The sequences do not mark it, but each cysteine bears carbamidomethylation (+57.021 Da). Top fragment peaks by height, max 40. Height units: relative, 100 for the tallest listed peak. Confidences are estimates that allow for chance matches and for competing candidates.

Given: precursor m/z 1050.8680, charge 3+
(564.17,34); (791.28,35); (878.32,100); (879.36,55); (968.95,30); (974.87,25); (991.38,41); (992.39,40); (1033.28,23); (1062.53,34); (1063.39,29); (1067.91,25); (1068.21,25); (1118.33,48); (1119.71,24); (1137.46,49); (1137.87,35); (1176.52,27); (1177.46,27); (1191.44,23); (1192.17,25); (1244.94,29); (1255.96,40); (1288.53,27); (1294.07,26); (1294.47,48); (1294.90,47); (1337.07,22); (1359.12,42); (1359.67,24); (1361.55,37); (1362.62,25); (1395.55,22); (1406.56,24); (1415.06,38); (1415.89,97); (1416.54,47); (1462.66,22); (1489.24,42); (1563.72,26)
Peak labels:
| m/z | ion |
|---|---|
| 564.17 | y4 |
| 791.28 | y6 +QV |
| 878.32 | y7 +S |
| 991.38 | y8 +L |
| 1062.53 | y9 +A |
| 1176.52 | y10 +N |
| 1361.55 | y12 +GQ |
| 1462.66 | y13 +T |
| 1563.72 | y14 +T |
| 974.87 | y27(3+) |
| 1288.53 | b12 |
| 1137.46 | b22(2+) |
| 1244.94 | b24(2+) +SQ |
| 1294.47 | b25(2+) +V |
| 1359.12 | b26(2+) +E |
| 1415.06 | b27(2+) +I |
| 1489.24 | b28(2+) +F |
| 1406.56 | b27-17(2+) or b27-18(2+) |
| 879.36 | y7 13C |
| 1063.39 | y9 13C |
| 1362.62 | y12 13C |
Match: LDPDAPHTVLQTLDATTGQNALSQVEIFR
Match confidence: confident, 99%
Not ruled out: n/a
Mods: none
Chemical formula: C137H220N38O47
Monoisotopic mass: 3149.5993 Da
Backbone bonds with an ion: 15 of 28
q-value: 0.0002
Neutral mass: 3149.582 Da

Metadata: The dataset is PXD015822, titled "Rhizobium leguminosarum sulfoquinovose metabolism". Organism of origin: Rhizobium cf. leguminosarum. For digestion, trypsin was used. MS instrument: LTQ Orbitrap Elite | fragmentation: CID. MS2 resolution: low (0.5 m/z tolerance).